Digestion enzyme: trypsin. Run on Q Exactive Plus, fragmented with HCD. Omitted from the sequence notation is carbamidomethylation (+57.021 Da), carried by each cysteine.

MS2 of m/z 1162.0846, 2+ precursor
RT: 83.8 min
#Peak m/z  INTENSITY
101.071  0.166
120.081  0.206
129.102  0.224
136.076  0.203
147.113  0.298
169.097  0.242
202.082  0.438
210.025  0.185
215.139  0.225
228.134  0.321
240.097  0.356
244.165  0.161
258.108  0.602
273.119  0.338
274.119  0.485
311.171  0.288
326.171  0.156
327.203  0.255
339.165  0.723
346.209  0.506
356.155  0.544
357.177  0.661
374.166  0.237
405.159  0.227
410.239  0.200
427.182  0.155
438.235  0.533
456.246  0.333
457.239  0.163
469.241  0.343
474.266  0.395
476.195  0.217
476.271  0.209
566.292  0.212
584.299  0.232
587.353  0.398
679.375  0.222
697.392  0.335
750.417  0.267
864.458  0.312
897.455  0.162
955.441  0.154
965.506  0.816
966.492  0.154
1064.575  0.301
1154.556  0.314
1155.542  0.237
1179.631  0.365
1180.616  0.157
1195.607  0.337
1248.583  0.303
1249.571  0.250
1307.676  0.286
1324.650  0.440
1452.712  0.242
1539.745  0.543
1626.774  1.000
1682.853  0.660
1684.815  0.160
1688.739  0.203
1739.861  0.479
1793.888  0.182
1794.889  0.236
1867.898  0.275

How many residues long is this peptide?
Residue count: 20.

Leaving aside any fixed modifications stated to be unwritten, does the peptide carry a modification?
No, none.

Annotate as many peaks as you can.
147.11,y1 +K
346.21,y3 +AQ
474.27,y4 +Q
587.35,y5 +L
750.42,y6 +Y
864.46,y7 +N
965.51,y8 +T
1064.58,y9 +V
1195.61,y10 +M
1324.65,y11 +E
1452.71,y12 +Q
1539.75,y13 +S
1626.77,y14 +S
1739.86,y15 +L
1867.90,y16 +Q
258.11,b2 +EQ
357.18,b3 +V
456.25,b4 +V
584.30,b5 +Q
697.39,b6 +L
129.10,y1-18
457.24,y4-17
240.10,b2-18
339.17,b3-18
438.24,b4-18
566.29,b5-18
679.38,b6-18
228.13,int(QV)
327.20,int(QVV)
101.07,imm(Q)
136.08,imm(Y)

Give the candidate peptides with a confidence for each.
EQVVQLSSQEMVTNYLQAQK (confidence 0.99)